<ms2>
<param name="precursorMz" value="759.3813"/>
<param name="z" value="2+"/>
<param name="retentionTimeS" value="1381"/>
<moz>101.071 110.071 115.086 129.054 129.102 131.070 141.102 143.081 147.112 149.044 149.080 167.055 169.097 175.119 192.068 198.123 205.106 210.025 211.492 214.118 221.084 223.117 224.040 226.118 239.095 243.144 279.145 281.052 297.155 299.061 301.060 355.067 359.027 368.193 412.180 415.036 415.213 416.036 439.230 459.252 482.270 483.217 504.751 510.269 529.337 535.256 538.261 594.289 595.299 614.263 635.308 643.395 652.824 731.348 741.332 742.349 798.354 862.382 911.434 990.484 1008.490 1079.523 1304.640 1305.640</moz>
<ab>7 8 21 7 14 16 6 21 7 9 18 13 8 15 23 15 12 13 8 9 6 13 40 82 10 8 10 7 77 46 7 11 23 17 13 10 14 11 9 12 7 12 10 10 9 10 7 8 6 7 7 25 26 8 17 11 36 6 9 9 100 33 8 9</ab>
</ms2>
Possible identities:
1. AAAPQAPLGPNDHMK (99%)
PTMs: none
Formula: C65H104N20O20S
Calculated monoisotopic mass: 1516.7456 Da
Bond coverage: 9 of 14
Precursor neutral mass: 1516.748 Da
Peak annotations: Q immonium 101.071 | H immonium 110.071 | a2 115.086 | y1-H2O 129.102 | b2 143.081 | y1 147.112 | b3 214.118 | int. APQ 297.155 | int. AAPQ 368.193 | y3 415.213 | b5 439.230 | a6 482.270 | y9++ 504.751 | b6 510.269 | int. PLGPND 594.289 | y11-H2O++ 595.299 | y12++ 652.824 | y6 741.332 | y7 798.354 | y8 911.434 | y9-H2O 990.484 | y9 1008.490 | y10 1079.523 | y12 1304.640 | y12 isotope 1305.640

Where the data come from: Proteins were subjected to digestion with trypsin. MS instrument: Q Exactive HF.